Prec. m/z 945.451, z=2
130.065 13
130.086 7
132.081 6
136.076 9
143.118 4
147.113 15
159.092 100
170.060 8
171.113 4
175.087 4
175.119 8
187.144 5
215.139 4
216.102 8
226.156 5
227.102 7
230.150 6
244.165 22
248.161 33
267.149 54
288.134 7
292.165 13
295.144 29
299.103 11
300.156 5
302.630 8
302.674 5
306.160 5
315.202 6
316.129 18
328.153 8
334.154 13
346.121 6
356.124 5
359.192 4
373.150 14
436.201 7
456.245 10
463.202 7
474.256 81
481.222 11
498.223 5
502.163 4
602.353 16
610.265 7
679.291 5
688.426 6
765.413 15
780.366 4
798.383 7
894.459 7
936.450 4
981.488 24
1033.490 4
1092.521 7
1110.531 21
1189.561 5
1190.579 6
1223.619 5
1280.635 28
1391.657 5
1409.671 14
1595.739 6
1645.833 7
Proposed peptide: FFWEGLESEYKPETK
Estimated probability: 99%
Other possibilities: none found
PTMs: none
Theoretical neutral mass: 1888.8883 Da
Explained intensity: 77%
Stretches of unproven order: P12-E13
Interpreted peaks: 159.092 = imm(W), 474.256 = y4, 267.149 = a2, 248.161 = y2, 295.144 = b2, 1280.635 = y11, 981.488 = y8, 1110.531 = y9, 316.129 = internal-WE, 602.353 = y5, 765.413 = y6, 147.113 = y1, 1409.671 = y12, 373.150 = internal-WEG, 334.154 = internal-FW, 292.165 = internal-YK, 481.222 = b3, 456.245 = y4-H2O, 136.076 = imm(Y), 288.134 = internal-WE-CO, 130.086 = y1-NH3, 1092.521 = y9-H2O, 227.102 = internal-PE, 610.265 = b4, 894.459 = y7, 798.383 = y13²⁺, 346.121 = internal-ESE, 230.150 = y2-H2O, 1223.619 = y10, 300.156 = internal-EGL, 226.156 = internal-KP, 306.160 = internal-FW-CO, 1391.657 = y12-H2O, 143.118 = internal-GL-CO, 359.192 = y3-H2O, 780.366 = b6, 936.450 = precursor-H2O²⁺, 171.113 = internal-GL

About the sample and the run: Organism(s): Echinococcus multilocularis. Conditions of this sample: material: metacestode vesicle tissue; method: nanoLC C18, Q Exactive, data-dependent label-free. The digestion used trypsin. How were the ions fragmented? By HCD.